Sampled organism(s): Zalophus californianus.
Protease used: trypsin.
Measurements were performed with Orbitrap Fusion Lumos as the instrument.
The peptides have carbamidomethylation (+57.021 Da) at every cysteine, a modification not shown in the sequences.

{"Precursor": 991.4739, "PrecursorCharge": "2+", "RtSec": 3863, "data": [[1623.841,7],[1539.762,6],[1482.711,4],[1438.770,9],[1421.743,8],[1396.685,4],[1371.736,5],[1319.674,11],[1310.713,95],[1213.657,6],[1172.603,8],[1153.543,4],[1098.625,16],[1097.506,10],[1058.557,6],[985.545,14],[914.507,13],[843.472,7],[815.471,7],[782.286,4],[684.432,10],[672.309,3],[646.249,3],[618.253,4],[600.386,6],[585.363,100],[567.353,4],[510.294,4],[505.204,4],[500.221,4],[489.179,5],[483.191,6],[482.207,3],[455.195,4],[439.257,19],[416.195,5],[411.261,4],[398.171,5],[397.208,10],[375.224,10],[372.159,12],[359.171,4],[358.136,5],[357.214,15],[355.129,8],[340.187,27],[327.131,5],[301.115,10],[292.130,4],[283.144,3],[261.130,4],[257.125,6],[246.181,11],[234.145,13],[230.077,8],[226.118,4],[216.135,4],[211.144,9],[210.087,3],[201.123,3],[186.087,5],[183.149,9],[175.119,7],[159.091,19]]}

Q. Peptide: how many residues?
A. The peptide is 18 residues long.

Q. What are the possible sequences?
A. AANDAGYFNNEMVPIEVK (0.99)

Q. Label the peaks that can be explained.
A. {"246.181": "y2", "375.224": "y3", "585.363": "y5", "684.432": "y6", "815.471": "y7", "1058.557": "y9", "1172.603": "y10", "1319.674": "y11", "1539.762": "y13", "257.125": "b3", "357.214": "y3-H2O", "567.353": "y5-H2O", "355.129": "b4-NH3", "646.249": "b7-NH3", "292.130": "int AGY", "301.115": "int AND", "340.187": "int PIE", "358.136": "int NNE", "439.257": "int VPIE", "482.207": "int GYFN", "489.179": "int NNEM", "505.204": "int FNNE"}